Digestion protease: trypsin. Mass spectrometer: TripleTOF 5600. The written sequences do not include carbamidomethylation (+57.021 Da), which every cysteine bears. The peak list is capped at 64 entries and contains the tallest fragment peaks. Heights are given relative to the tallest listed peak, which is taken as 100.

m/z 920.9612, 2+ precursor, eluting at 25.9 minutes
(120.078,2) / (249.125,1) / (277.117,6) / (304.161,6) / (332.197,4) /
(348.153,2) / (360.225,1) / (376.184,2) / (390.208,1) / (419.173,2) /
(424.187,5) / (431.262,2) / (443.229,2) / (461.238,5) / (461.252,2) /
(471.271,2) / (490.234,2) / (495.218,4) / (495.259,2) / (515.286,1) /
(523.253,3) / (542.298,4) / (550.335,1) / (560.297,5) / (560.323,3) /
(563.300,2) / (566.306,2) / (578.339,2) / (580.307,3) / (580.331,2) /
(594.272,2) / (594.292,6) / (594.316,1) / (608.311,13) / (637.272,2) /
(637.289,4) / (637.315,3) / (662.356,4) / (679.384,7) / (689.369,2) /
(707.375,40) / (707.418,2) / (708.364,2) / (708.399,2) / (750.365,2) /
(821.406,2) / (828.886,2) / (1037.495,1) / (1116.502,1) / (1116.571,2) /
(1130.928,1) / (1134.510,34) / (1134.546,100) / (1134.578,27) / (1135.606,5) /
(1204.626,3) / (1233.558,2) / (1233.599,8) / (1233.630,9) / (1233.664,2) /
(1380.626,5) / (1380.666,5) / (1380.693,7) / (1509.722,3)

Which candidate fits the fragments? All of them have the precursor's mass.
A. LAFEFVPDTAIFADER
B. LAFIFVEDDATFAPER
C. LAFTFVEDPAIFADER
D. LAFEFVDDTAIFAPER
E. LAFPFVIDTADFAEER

Candidate A.

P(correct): 0.99
Peaks accounted for: y10 (1134.546) | b6 (707.375) | b5 (608.311) | y11 (1233.599) | a6 (679.384) | y12 (1380.693) | y2 (304.161) | internal FE (277.117) | b4 (461.238) | internal FEF (424.187) | b3 (332.197) | y5 (637.289) | y13 (1509.722) | b11 (1204.626) | internal FEFV (523.253) | y6 (750.365) | b6-H2O (689.369) | b4-H2O (443.229) | internal EFV (376.184) | internal AFE (348.153) | y7 (821.406) | immonium F (120.078) | y4 (490.234) | y14(2+) (828.886) | internal FE-CO (249.125) | y9 (1037.495)